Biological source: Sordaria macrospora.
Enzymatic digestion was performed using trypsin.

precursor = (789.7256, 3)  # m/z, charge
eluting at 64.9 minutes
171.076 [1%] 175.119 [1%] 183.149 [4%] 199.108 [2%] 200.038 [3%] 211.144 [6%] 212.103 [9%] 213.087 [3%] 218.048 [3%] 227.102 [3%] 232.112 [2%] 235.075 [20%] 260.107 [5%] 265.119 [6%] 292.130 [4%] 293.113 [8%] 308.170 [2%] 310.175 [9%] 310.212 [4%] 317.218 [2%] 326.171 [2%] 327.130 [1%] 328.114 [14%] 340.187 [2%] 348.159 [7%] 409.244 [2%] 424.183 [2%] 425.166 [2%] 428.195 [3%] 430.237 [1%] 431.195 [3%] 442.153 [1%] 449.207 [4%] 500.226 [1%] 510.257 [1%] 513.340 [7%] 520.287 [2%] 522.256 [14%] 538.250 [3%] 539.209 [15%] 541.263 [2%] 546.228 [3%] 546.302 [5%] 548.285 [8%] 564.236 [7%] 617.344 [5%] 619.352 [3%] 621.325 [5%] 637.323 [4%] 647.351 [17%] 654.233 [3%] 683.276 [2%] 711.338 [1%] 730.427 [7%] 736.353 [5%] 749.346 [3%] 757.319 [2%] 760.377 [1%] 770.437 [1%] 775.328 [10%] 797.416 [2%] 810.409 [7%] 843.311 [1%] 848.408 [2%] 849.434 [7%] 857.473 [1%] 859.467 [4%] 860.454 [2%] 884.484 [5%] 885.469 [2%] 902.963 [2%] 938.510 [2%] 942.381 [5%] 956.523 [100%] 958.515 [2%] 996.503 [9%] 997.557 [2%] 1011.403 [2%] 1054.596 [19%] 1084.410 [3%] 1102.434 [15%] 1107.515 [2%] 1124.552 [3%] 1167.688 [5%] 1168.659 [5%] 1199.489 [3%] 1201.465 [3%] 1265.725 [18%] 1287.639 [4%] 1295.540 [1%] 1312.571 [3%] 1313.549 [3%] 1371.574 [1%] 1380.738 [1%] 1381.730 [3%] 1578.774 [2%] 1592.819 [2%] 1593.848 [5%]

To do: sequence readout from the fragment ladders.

The precursor ion (m/z 789.7256, charge 3+) has a neutral mass of 2366.155 Da.

Reading from the C-terminal end, the y series starts at water plus a proton (19.018):
y2 310.175: +291.157 = a gap (could be K + Y, in either order)
y3 409.244: +99.069 = V
y4 546.302: +137.058 = H
y5 617.344: +71.042 = A
y6 730.427: +113.083 = L/I
y7 859.467: +129.040 = E
y8 956.523: +97.056 = P
y10 1168.659: +212.136 = a gap (could be L/I + V, in either order)
y11 1265.725: +97.066 = P
y12 1380.738: +115.013 = D
y14 1592.819: +212.081 = a gap (could be D + P, in either order)
From the end of the y ladder to the whole peptide (MH+): 774.34 = a gap, not read here

Series: b; read from: N-terminus; start: a proton (1.007):
b2 235.075: +234.068 = a gap (could be M(+15.99) + S, in either order)
b3 348.159: +113.084 = L/I
b4 449.207: +101.048 = T
b5 564.236: +115.029 = D
b7 775.328: +211.092 = a gap (could be N + P, in either order)
b? 1102.434: +327.106 = a gap, not read here
b? 1199.489: +97.055 = P
b? 1312.571: +113.082 = L/I

Given the precursor mass, the b ion at 1312.571 and the y ion at 956.523 break bonds that are 99.08 apart: V

Putting the steps together: <gap 234.068>LTD<gap 211.092><gap 212.081>DPLVPELAHV<gap 291.157>. This is not a full sequence. Any L could be I.

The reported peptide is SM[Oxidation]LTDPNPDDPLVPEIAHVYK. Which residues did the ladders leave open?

SM[Oxidation] accounts for the 234.068 gap (calc. 234.067).
PN accounts for the 211.092 gap (calc. 211.096).
PD accounts for the 212.081 gap (calc. 212.080).
YK accounts for the 291.157 gap (calc. 291.158).
Its calculated mass is 2366.146 Da, and the precursor gives 2366.155.

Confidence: confident, 99%
Labelled peaks:
ion	m/z
b2-CH4SO	171.076
internal PL-CO	183.149
internal PE-CO	199.108
internal PL	211.144
internal PN	212.103
internal DP	213.087
internal PE	227.102
b2	235.075
internal AHV	308.170
y2	310.175
internal PLV	310.212
internal DPL	326.171
internal DPN	327.130
internal PDD	328.114
internal PEI	340.187
b3	348.159
y3	409.244
internal DPNP	424.183
internal PDDP	425.166
y7^2	430.237
b4-H2O	431.195
internal NPDD	442.153
b4	449.207
internal PDDPL	538.250
internal PNPDD	539.209
b5-H2O	546.228
y4	546.302
internal PEIAH	548.285
b5	564.236
y5	617.344
internal PDDPLV	637.323
internal PEIAHV	647.351
y6	730.427
b7-H2O	757.319
b7	775.328
y7	859.467
y8-H2O	938.510
y8	956.523
b10	1102.434
y10	1168.659
b11	1199.489
y11	1265.725
b12-NH3	1295.540
b12	1312.571
y12	1380.738
y14	1592.819